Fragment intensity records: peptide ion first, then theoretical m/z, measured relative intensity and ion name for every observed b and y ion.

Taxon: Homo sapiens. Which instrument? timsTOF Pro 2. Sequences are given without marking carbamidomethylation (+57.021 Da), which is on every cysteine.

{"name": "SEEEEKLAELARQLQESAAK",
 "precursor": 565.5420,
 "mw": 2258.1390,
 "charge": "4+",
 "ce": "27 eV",
 "ms2": [[707.886,100,"y13²⁺"],[672.367,93,"y12²⁺"],[551.304,81,"y10²⁺"],[458.717,77,"b8²⁺"],[515.786,73,"y9²⁺"],[505.262,66,"y5"],[892.997,65,"y16²⁺"],[746.404,56,"y7"],[916.426,56,"b8"],[475.167,53,"b4"],[764.428,48,"y14²⁺"],[1022.039,47,"y18²⁺"],[633.320,44,"y6"],[732.305,43,"b6"]]}

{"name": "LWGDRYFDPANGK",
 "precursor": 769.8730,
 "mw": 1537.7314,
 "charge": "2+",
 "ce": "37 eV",
 "ms2": [[486.267,100,"y5"],[1053.479,50,"b8"],[204.134,29,"y2"],[601.294,17,"y6"],[1335.612,16,"b11"],[318.177,15,"y3"],[300.171,14,"b2"],[1067.527,13,"y9"],[791.383,12,"b6"],[911.426,12,"y8"],[389.214,11,"y4"],[938.452,10,"b7"],[1221.569,9,"b10"],[748.362,9,"y7"],[1239.575,8,"y11"],[628.320,7,"b5"],[1392.633,6,"b12"]]}

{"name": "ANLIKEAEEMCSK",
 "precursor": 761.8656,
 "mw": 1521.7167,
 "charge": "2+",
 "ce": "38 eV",
 "ms2": [[299.171,100,"b3"],[998.515,84,"b9"],[854.338,80,"y7"],[394.175,79,"y3"],[983.381,78,"y8"],[525.216,73,"y4"],[412.255,68,"b4"],[1111.476,67,"y9"],[1129.556,60,"b10"],[740.430,58,"b7"],[869.473,57,"b8"],[654.259,49,"y5"],[1224.560,40,"y10"],[1376.618,29,"b12"],[669.393,27,"b6"],[783.301,19,"y6"],[540.350,14,"b5"]]}

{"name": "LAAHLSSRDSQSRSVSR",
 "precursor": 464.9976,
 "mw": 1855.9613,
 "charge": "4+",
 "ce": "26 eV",
 "ms2": [[732.879,100,"y13²⁺"],[453.741,72,"y8²⁺"],[448.251,67,"y4"],[393.224,56,"b4"],[511.255,36,"y9²⁺"]]}

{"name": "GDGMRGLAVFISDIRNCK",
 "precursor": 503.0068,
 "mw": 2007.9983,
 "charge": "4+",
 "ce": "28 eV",
 "ms2": [[758.361,100,"b8"],[576.795,71,"y9²⁺"],[345.689,70,"y5²⁺"],[892.431,68,"y7"],[661.848,65,"y11²⁺"],[446.719,52,"y7²⁺"],[690.372,49,"y5"],[517.219,46,"b5"],[626.329,41,"y10²⁺"],[503.261,37,"y8²⁺"],[805.398,35,"y6"],[379.684,33,"b8²⁺"],[687.324,32,"b7"],[718.390,27,"y12²⁺"],[307.143,26,"y2"],[1004.498,26,"b10"],[1005.515,23,"y8"],[857.430,18,"b9"],[577.287,18,"y4"],[1152.583,17,"y9"],[403.203,14,"y6²⁺"],[574.240,7,"b6"]]}

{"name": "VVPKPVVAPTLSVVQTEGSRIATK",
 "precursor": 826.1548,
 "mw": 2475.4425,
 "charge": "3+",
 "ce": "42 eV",
 "ms2": [[594.871,100,"b12²⁺"],[545.796,71,"y10²⁺"],[879.491,71,"y17²⁺"],[1139.660,70,"y22²⁺"],[744.923,67,"y14²⁺"],[1115.152,61,"b22²⁺"],[732.436,59,"y7"],[929.026,57,"y18²⁺"],[1027.086,56,"y20²⁺"],[620.413,51,"b6"],[675.415,49,"y6"],[719.481,46,"b7"],[1189.654,39,"y11"],[962.527,39,"y9"],[808.493,38,"b16²⁺"],[861.479,36,"y8"],[1188.735,30,"b12"]]}

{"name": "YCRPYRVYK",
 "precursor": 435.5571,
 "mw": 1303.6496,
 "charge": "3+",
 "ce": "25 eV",
 "ms2": [[448.713,100,"b6²⁺"],[571.300,87,"y8²⁺"],[579.779,72,"b8²⁺"],[491.285,64,"y7²⁺"],[324.101,55,"b2"],[310.176,55,"y2"],[740.318,41,"b5"],[825.462,39,"y6"],[480.202,18,"b3"]]}

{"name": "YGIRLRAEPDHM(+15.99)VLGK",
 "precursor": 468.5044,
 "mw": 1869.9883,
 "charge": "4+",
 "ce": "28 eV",
 "ms2": [[586.315,100,"b10²⁺"],[480.275,98,"b8²⁺"],[317.218,78,"y3"],[380.235,55,"b6²⁺"],[456.734,55,"y8²⁺"],[490.277,47,"b4"],[654.844,43,"b11²⁺"],[728.362,35,"b12²⁺"],[415.753,35,"b7²⁺"],[959.542,33,"b8"],[350.694,30,"y6²⁺"],[700.381,30,"y6"],[777.896,29,"b13²⁺"],[416.287,22,"y4"],[834.438,15,"b14²⁺"],[528.801,12,"b9²⁺"],[563.322,3,"y5"]]}

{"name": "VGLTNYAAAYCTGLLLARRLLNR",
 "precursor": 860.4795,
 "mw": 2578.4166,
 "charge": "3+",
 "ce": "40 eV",
 "ms2": [[966.552,100,"y17²⁺"],[895.515,64,"y15²⁺"],[790.409,55,"b8"],[931.033,52,"y16²⁺"],[485.272,49,"b5"],[371.229,49,"b4"],[1048.083,48,"y18²⁺"],[719.372,46,"b7"],[778.464,45,"y13²⁺"],[1155.629,43,"y20²⁺"],[859.996,41,"y14²⁺"],[1105.105,41,"y19²⁺"],[648.335,36,"b6"]]}

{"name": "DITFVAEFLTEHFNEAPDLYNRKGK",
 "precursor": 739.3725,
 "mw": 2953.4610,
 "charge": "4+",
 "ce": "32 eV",
 "ms2": [[581.322,100,"y10²⁺"],[909.450,93,"y15²⁺"],[959.974,84,"y16²⁺"],[330.166,82,"b3"],[229.118,78,"b2"],[1090.050,71,"y18²⁺"],[1239.624,70,"y21²⁺"],[1016.516,69,"y17²⁺"],[844.929,66,"y14²⁺"],[576.303,65,"b5"],[1154.572,63,"y19²⁺"],[776.383,55,"b7"],[477.234,52,"b4"],[1090.600,49,"y9"],[765.437,46,"y6"]]}

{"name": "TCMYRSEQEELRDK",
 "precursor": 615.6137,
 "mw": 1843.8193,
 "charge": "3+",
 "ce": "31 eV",
 "ms2": [[792.378,100,"y12²⁺"],[726.857,59,"y11²⁺"],[528.716,54,"b8²⁺"],[645.326,51,"y10²⁺"],[523.759,40,"y8²⁺"],[393.126,39,"b3"],[660.367,37,"y5"],[330.687,35,"y5²⁺"],[849.864,32,"b13²⁺"],[792.351,31,"b12²⁺"],[789.410,30,"y6"],[531.325,28,"y4"],[872.393,27,"y13²⁺"],[1185.466,25,"b9"],[356.649,23,"b5²⁺"],[928.365,8,"b7"],[712.291,8,"b5"]]}

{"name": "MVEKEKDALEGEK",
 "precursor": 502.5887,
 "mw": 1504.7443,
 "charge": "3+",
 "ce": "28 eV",
 "ms2": [[687.859,100,"y12²⁺"],[615.805,51,"b11²⁺"],[638.325,49,"y11²⁺"],[333.177,45,"y3"],[573.804,44,"y10²⁺"],[430.713,42,"b7²⁺"],[466.231,37,"b8²⁺"],[617.296,36,"b5"],[522.773,32,"b9²⁺"],[646.341,32,"y6"],[889.463,31,"y8"],[231.116,26,"b2"],[761.368,25,"y7"],[575.304,25,"y5"],[509.756,23,"y9²⁺"],[462.219,22,"y4"],[1018.505,21,"y9"]]}